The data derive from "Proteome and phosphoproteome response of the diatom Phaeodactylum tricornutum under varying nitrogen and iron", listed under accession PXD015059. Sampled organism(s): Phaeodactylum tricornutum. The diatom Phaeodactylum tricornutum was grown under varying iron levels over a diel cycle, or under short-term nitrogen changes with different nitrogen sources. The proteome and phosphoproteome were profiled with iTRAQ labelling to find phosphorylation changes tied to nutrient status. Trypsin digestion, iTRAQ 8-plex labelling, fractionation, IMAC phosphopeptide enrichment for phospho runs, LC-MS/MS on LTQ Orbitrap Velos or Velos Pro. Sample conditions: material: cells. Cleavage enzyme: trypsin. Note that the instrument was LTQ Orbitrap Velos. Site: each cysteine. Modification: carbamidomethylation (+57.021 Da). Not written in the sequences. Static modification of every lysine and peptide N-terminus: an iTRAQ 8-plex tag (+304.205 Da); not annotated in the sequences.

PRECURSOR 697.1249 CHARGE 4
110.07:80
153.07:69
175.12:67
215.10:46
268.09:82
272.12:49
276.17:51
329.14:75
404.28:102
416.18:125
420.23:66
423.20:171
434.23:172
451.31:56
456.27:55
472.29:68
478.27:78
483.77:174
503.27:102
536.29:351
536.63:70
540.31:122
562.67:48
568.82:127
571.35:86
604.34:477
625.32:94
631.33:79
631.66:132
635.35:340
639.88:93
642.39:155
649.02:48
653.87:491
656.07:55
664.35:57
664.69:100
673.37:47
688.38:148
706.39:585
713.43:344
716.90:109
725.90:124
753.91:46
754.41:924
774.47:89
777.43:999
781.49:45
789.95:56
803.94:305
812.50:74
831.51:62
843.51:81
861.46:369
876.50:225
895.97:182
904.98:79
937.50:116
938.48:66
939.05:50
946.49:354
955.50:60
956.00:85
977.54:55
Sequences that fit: {"VGPDGHVLGAVSGGVDSTVAAVLM(ox)TR": "confident, 99%"}
Mods: oxidation on M24 | Elemental formula: C112[13C]7H201N34[15N]O39S | Theoretical neutral mass: 2784.4747 Da | Mass error: -1.5 ppm | Bond coverage: 21 of 25 | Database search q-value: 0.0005 | Taxon: Phaeodactylum tricornutum | Measured neutral mass: 2784.470 Da | Residues whose order the peaks leave open: G2-D4, G5-H6, S12-G13
Annotation: 110.07 [immonium H]; 175.12 [y1]; 215.10 [int(VD)]; 272.12 [int(GVD)]; 276.17 [y2]; 329.14 [int(GGVD)]; 404.28 [b1]; 423.20 [y3]; 434.23 [b6++]; 472.29 [y4-CH4SO]; 483.77 [b7++]; 536.29 [y4]; 540.31 [b8++]; 568.82 [b9++]; 571.35 [y5-CH4SO]; 604.34 [b10++]; 631.33 [y12-NH3++]; 635.35 [y5]; 642.39 [y6-CH4SO]; 653.87 [b11++]; 673.37 [b4]; 688.38 [y6-H2O]; 706.39 [y6]; 713.43 [y7-CH4SO]; 716.90 [b13-H2O++]; 725.90 [b13++]; 754.41 [b14++]; 777.43 [y7]; 803.94 [b15++]; 861.46 [b16++]; 876.50 [y8]; 895.97 [b17-H2O++]; 904.98 [b17++]; 946.49 [b18-H2O++]; 955.50 [b18++]; 956.00 [b18++ isotope]; 977.54 [y9]